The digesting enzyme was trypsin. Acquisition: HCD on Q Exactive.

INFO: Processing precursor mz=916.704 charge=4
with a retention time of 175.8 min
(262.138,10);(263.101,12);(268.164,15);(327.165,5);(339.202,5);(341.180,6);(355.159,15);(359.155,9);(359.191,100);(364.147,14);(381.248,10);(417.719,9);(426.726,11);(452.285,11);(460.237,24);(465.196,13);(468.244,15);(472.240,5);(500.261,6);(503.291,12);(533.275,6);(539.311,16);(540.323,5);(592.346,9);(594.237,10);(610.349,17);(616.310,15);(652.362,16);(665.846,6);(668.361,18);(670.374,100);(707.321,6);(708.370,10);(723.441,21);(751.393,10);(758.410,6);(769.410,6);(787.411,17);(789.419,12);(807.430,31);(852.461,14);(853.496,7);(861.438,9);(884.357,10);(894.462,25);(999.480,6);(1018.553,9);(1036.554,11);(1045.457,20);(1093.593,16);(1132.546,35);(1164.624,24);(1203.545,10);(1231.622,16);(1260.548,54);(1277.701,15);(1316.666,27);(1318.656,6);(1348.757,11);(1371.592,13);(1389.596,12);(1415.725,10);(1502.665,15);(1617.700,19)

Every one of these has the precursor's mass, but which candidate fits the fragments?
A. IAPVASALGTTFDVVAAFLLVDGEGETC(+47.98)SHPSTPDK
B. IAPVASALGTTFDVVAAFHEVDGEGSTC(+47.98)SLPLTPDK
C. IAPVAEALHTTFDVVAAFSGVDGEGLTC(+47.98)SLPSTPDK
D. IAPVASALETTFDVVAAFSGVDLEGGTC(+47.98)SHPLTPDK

Pick D, IAPVASALETTFDVVAAFSGVDLEGGTC(+47.98)SHPLTPDK. Compare the matched b and y ions: 8 for A, 9 for B, 6 for C and 18 for D.

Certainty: 90%
Annotated peaks:
mz,ion
262.138,y2
263.101,internal FD
268.164,internal APV
339.202,internal APVA
341.180,y3-H2O
359.155,internal SGVD
359.191,y3
364.147,internal TFD
381.248,b4
452.285,b5
460.237,y4
465.196,internal TTFD
539.311,b6
592.346,b7-H2O
610.349,b7
652.362,y6-H2O
670.374,y6
723.441,b8
789.419,y7-H2O
807.430,y7
894.462,y8
1036.554,b11-H2O
1045.457,y9
1260.548,y12
1316.666,b13
1371.592,y13-H2O
1389.596,y13
1415.725,b14
1502.665,y14
1617.700,y15